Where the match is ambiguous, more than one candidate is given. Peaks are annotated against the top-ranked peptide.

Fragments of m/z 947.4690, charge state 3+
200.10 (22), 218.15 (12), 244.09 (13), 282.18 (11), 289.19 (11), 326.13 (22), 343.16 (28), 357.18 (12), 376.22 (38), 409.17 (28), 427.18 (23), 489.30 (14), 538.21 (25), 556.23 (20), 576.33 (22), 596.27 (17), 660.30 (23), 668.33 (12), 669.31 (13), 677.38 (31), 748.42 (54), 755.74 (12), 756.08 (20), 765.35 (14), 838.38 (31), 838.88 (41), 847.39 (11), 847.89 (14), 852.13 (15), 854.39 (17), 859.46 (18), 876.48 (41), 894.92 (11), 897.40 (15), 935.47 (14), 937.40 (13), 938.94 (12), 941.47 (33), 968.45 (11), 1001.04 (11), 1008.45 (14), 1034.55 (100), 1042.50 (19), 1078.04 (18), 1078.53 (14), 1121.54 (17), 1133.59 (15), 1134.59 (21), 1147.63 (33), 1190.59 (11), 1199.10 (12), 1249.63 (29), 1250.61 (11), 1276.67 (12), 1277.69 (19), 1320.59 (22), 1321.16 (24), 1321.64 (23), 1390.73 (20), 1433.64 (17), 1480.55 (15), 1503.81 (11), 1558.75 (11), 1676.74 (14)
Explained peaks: 218.15 y_2 +AK | 289.19 y_3 +A | 376.22 y_4 +S | 489.30 y_5 +I | 576.33 y_6 +S | 677.38 y_7 +T | 748.42 y_8 +A | 876.48 y_9 +Q | 1034.55 y_11 +SA | 1147.63 y_12 +L | 1276.67 y_13 +E | 1390.73 y_14 +N | 1503.81 y_15 +L | 1078.04 y_21^2 | 1134.59 y_22^2 +L | 1199.10 y_23^2 +E | 1249.63 y_24^2 +T | 1321.16 y_25^2 +E[Methyl] | 200.10 b_2 +QA | 343.16 b_3 +E[Methyl] | 669.31 b_12^2 | 847.39 b_15^2 +LNE | 859.46 y_9-NH3 | 1190.59 y_23-NH3^2 | 326.13 b_3-NH3 | 427.18 b_4-NH3 | 556.23 b_5-NH3 | 668.33 b_6-H2O | 854.39 b_8-H2O | 596.27 b_11-H2O^2 | 1320.59 b_12-NH3 | 660.30 b_12-H2O^2 | 1433.64 b_13-NH3 | 1676.74 b_15-NH3 | 838.38 b_15-H2O^2 | 838.88 b_15-NH3^2 | 894.92 b_16-H2O^2 | 938.94 b_17-NH3^2 | 941.47 precursor-H2O^3 | 244.09 internal NE | 357.18 internal LNE | 847.89 b_15^2 iso1
Proposed peptides: {"QAE[Methyl]TELADAHEQLNELSAQATSISAAK": "highly likely, 90%"}
Chemical formula: C118H194N34O47
Theoretical neutral mass: 2839.3836 Da
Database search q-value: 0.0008
Taxon: Diaphorina citri

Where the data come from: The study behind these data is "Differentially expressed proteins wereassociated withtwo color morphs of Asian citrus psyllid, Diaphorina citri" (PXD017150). Sample organism: Diaphorina citri. The enzyme used for digestion was trypsin. MS used: Q Exactive.